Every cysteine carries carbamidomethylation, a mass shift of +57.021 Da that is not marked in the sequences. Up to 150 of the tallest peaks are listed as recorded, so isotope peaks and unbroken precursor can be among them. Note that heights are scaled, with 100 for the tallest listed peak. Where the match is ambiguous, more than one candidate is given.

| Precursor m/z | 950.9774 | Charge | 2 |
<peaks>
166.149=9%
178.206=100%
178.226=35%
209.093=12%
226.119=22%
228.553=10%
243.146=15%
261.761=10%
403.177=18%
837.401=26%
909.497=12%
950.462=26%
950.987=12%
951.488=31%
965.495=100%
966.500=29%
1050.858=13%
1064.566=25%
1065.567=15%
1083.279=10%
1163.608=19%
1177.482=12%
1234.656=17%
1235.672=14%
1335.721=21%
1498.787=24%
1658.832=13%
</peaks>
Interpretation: NKCYTAVVPLTYGGETK, high
Chemical formula: C84H133N21O27S
Monoisotopic mass: 1899.9400 Da
Mass error: +0.1 ppm
Matched intensity: 52%
Cleavages seen: 6 of 16
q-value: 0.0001
From protein: Joining chain of multimeric IgA and IgM (JCHAIN, A0A5F7ZI29)
Protein positions: 185-201
Protein's organism: Macaca mulatta
Precursor neutral mass: 1899.940 Da
Order not shown by the fragments: N1-K2, A6-V7, P9-K17
Labelled peaks: {"226.12": "b2-NH3", "243.15": "b2", "403.18": "b3", "837.40": "b7", "950.99": "precursor 2+", "965.50": "y9", "966.50": "y9 isotope", "1064.57": "y10", "1065.57": "y10 isotope", "1234.66": "y12", "1335.72": "y13", "1498.79": "y14", "1658.83": "y15"}

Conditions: The analysed material came from Macaca mulatta. The sample: material: depleted plasma; health: cortical injury of primary motor cortex; time: 14 days after injury (before second infusion). Proteins were subjected to digestion with trypsin. Fragment spectra were generated by HCD and measured on Orbitrap Fusion Lumos.